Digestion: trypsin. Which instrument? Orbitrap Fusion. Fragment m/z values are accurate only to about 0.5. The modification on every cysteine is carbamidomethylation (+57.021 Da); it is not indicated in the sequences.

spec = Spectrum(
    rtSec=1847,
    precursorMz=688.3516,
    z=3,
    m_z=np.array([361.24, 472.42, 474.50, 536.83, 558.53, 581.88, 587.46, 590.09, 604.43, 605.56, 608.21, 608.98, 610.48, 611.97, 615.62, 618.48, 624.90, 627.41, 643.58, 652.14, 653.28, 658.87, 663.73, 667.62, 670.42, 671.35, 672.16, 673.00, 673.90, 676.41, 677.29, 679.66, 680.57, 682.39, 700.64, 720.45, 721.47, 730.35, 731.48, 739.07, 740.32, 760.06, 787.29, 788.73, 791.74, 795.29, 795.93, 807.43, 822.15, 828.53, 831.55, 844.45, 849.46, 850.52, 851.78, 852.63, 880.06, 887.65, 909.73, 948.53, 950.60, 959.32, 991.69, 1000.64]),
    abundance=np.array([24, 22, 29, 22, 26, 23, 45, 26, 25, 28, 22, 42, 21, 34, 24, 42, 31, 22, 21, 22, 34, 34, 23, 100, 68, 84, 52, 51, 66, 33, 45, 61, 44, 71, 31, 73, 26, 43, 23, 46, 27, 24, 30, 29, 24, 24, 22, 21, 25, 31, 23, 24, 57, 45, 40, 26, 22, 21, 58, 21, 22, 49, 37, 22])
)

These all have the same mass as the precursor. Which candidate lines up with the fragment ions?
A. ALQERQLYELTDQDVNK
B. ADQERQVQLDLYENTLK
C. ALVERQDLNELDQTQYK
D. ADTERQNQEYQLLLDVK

It's D: ADTERQNQEYQLLLDVK.

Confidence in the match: high
Identified fragments: 361.24 y3 | 472.42 b8++ | 536.83 b9++ | 587.46 y5 | 618.48 b10++ | 624.90 y10++ | 700.64 y6 | 739.07 b12++ | 795.29 b13++ | 828.53 y7 | 851.78 b14++ | 909.73 b15++ | 959.32 b16++ | 991.69 y8